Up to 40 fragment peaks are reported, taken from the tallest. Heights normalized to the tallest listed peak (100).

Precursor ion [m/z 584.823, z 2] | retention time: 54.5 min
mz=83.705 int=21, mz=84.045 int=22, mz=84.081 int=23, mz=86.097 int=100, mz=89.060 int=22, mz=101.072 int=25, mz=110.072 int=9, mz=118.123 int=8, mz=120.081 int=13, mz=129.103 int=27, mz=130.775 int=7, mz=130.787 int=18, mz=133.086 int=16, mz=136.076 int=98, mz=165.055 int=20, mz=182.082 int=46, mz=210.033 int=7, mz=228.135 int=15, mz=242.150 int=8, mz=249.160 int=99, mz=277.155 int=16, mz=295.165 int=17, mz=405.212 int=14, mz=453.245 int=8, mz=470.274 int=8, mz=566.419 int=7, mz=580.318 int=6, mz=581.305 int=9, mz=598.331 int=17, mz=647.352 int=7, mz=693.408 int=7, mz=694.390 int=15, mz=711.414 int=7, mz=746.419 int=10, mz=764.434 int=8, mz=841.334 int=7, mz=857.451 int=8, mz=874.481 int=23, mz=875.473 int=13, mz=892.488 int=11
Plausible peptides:
  YIQKNVQLY	near certain
Modified residues: none
Molecular formula: C55H85N13O15
Calculated monoisotopic mass: 1167.6288 Da
Intensity explained: 69%
Backbone bonds with an ion: 6 of 8
From protein: Proteasome subunit beta type-2 (PSMB2, P49721)
Location: 59-67
Taxon: Homo sapiens
Marked peaks: 86.097 immonium L/I; 249.160 a2; 136.076 immonium Y; 182.082 y1; 101.072 immonium Q; 84.081 immonium K-NH3; 874.481 b7; 84.045 immonium Q-NH3; 295.165 y2; 277.155 b2; 228.135 internal VQ; 405.212 b3; 875.473 y7-NH3; 892.488 y7; 746.419 b6; 857.451 b7-NH3; 764.434 y6; 242.150 internal IQ; 470.274 internal QKNV; 647.352 b5

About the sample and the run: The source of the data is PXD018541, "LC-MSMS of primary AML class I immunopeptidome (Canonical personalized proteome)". Sample organism: Homo sapiens. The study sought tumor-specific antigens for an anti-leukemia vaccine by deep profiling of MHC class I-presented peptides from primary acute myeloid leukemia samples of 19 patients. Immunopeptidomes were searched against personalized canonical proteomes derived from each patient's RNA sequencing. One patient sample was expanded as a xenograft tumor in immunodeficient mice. Recorded for this sample: material: leukemic blasts; clinical group: acute myeloid leukemia; extract: MHC class I peptides. A protease was not used on the sample before the peptides were measured. Source instrument: Q Exactive HF.